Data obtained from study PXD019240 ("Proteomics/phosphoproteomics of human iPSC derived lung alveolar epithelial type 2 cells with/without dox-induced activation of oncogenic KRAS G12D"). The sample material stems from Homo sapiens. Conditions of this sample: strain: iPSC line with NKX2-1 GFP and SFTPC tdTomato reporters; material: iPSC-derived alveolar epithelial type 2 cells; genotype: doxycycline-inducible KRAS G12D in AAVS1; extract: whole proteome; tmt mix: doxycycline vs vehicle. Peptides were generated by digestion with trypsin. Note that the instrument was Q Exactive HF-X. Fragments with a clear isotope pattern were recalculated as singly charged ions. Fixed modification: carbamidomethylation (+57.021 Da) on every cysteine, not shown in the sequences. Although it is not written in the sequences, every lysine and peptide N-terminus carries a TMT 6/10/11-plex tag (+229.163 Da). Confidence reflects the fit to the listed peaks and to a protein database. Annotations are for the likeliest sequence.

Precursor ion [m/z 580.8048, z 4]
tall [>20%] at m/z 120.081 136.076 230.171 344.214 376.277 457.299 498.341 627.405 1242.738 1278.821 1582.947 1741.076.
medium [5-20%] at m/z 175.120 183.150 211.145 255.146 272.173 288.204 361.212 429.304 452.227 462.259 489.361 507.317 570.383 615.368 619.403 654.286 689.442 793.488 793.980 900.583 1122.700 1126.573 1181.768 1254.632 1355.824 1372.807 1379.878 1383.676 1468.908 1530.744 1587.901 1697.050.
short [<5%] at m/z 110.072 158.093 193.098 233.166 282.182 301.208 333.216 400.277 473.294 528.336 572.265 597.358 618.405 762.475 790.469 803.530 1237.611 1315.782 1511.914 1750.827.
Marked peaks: 175.120: y1 +R, 452.227: y3 +NY, 654.286: y5 +SD, 1126.573: y7 +KD, 1254.632: y8 +Q, 1383.676: y9 +E, 1530.744: y10 +F, 1750.827: y12 +GY, 344.214: b1 +N, 457.299: b2 +I, 570.383: b3 +I, 627.405: b4 +G, 790.469: b5 +Y, 158.093: y1-NH3, 1237.611: y8-NH3, 429.304: a2, 762.475: a5, 597.358: int(EQK-H2O), 615.368: int(EQK), 120.081: imm F, 136.076: imm Y, 230.171: tag ion
Hits:
  NIIGYFEQKDSDNYR [99%]
Molecular formula: C98[13C]8H160N24[15N]2O32
Calculated mass: 2319.1901 Da
Precursor error: -0.0 ppm
Share of listed intensity explained: 38%
Protein match: Endoplasmic reticulum resident protein 44 (ERP44, Q9BS26)
Neutral mass: 2319.190 Da